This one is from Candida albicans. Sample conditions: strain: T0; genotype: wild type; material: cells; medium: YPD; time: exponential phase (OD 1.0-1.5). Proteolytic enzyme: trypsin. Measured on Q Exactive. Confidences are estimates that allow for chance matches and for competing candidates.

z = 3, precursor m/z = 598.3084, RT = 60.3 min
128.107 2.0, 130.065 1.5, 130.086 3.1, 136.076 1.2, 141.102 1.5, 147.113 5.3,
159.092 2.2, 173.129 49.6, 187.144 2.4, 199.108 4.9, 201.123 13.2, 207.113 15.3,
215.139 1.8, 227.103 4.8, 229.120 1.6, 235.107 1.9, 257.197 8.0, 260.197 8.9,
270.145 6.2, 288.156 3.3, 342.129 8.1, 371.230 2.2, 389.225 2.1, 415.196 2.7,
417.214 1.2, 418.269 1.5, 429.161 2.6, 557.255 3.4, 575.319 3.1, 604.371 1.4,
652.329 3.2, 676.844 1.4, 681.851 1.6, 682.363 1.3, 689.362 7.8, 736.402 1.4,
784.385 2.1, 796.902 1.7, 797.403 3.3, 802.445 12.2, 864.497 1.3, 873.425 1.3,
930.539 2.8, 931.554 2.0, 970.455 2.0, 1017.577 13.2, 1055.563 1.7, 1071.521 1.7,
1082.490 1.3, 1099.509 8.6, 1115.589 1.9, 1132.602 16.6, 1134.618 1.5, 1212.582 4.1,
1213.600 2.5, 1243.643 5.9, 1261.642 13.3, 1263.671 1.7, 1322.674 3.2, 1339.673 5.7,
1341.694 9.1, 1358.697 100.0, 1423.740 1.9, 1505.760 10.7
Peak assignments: 147.11 is y1 +K; 260.20 is y2 +L; 575.32 is y4 +WE; 689.36 is y5 +N; 802.45 is y6 +L; 930.54 is y7 +K; 1017.58 is y8 +S; 1132.60 is y9 +D; 1261.64 is y10 +E; 1358.70 is y11 +P; 1505.76 is y12 +F; 796.90 is y13^2+ +S; 201.12 is b2 +SL; 288.16 is b3 +S; 130.09 is y1-NH3; 371.23 is y3-H2O; 1243.64 is y10-H2O; 270.15 is b3-H2O; 417.21 is b4-H2O; 173.13 is a2; 199.11 is int PE-CO; 207.11 is int SF-CO; 227.10 is int PE; 235.11 is int SF; 342.13 is int PED; 429.16 is int PEDS; 557.26 is int PEDSK; 159.09 is immonium W
Shortlist:
- SLSFPEDSKLNWELK: 99%
Modified residues: none; Chemical formula: C82H125N19O26; Theoretical neutral mass: 1791.9043 Da; Explained intensity: 78%; Bonds covered: 12 of 14; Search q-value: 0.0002; Protein match: Uncharacterized protein (CAALFM_C306050CA, A0A1D8PKI6)